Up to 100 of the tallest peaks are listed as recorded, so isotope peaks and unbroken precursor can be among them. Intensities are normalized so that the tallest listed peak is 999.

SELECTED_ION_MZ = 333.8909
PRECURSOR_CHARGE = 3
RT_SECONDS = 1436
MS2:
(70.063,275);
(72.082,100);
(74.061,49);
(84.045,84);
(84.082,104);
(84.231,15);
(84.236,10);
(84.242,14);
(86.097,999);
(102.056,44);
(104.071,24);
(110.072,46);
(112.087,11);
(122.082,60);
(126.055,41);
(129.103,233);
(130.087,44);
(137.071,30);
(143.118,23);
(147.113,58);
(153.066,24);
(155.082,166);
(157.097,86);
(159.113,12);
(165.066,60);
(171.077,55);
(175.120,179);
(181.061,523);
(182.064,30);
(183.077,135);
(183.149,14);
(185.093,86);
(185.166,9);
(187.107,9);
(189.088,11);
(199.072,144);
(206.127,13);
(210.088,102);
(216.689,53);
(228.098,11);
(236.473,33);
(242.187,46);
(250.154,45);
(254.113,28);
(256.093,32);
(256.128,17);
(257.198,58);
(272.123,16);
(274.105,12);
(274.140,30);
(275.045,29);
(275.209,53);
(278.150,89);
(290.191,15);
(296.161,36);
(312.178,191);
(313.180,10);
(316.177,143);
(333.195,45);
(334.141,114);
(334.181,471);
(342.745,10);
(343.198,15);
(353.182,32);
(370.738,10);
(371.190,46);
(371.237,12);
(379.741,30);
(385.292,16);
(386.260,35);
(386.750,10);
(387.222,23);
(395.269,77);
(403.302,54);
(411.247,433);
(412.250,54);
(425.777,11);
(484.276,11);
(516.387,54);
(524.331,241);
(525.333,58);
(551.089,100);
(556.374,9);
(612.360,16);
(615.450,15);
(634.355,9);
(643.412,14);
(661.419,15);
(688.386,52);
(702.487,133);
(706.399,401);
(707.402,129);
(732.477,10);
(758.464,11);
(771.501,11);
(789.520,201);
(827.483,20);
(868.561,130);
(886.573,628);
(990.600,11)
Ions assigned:
147.113	y1 +K
74.061	y1^2+
275.209	y2 +K
403.302	y3 +K
516.387	y4 +I
615.450	y5 +V
702.487	y6 +S
789.520	y7 +S
395.269	y7^2+
886.573	y8 +P
484.276	b5
129.103	y1-H2O
130.087	y1-NH3
257.198	y2-H2O
385.292	y3-H2O
342.745	y6-H2O^2+
771.501	y7-H2O
386.260	y7-H2O^2+
386.750	y7-NH3^2+
868.561	y8-H2O
183.149	a2
254.113	internal PSS-H2O
256.128	internal SSV-H2O
272.123	internal PSS
274.140	internal SSV
371.190	internal PSSV
387.222	internal SSVI
70.063	Imm-P
72.082	Imm-V
84.082	Imm-K-NH3
86.097	Imm-L/I
Candidate peptides:
#1 LPSSVIKKK, probability 99%
Elemental formula: C46H86N12O12 | Precursor mass error: +2.1 ppm | Backbone bonds with an ion: 8 of 8 | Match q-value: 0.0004 | Source protein: Serine/threonine-protein kinase Nek2 (NEK2, P51955) | Location: 375-383 | Species: Homo sapiens | Measured neutral mass: 998.651 Da

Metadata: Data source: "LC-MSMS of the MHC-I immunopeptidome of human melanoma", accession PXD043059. The sample was taken from Homo sapiens. Sample conditions: extract: MHC class I immunoprecipitated peptides. Note that the peptides were measured with no protease digestion. Source instrument: orbitrap.